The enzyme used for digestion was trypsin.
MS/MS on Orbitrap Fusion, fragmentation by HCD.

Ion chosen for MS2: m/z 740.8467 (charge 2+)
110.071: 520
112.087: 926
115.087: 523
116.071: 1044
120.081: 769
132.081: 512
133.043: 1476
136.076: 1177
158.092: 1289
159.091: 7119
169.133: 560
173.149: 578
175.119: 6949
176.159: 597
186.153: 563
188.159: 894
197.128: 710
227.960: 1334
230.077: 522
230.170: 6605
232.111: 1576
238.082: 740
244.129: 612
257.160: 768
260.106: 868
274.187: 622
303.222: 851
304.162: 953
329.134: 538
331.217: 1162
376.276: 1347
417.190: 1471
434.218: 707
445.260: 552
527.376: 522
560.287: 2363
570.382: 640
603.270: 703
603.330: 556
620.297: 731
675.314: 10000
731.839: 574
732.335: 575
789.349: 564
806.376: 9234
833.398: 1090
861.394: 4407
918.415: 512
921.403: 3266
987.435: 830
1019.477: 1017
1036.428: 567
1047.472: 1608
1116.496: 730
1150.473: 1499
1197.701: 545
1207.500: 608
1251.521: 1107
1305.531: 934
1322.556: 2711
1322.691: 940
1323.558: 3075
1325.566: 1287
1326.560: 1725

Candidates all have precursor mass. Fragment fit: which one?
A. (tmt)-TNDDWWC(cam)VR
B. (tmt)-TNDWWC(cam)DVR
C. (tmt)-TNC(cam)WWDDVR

Result: A, (tmt)-TNDDWWC(cam)VR. Matching b and y ions: 15 for A, 9 for B and 7 for C.

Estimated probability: 0.99
Annotation:
* 112.087 = imm. R-NH3
* 133.043 = imm. C(cam)
* 158.092 = y1-NH3
* 159.091 = imm. W
* 175.119 = y1
* 230.077 = int. ND
* 230.170 = intact tag
* 232.111 = int. C(cam)V-CO
* 257.160 = y2-NH3
* 260.106 = int. C(cam)V
* 274.187 = y2
* 303.222 = a1
* 331.217 = b1
* 417.190 = y3-NH3
* 434.218 = y3
* 445.260 = b2
* 560.287 = b3
* 603.270 = y4-NH3
* 620.297 = y4
* 675.314 = b4
* 731.839 = parent-H2O(2+)
* 732.335 = parent-NH3(2+)
* 789.349 = y5-NH3
* 806.376 = y5
* 833.398 = a5
* 861.394 = b5
* 921.403 = y6
* 1019.477 = a6
* 1036.428 = y7
* 1047.472 = b6
* 1150.473 = y8
* 1207.500 = b7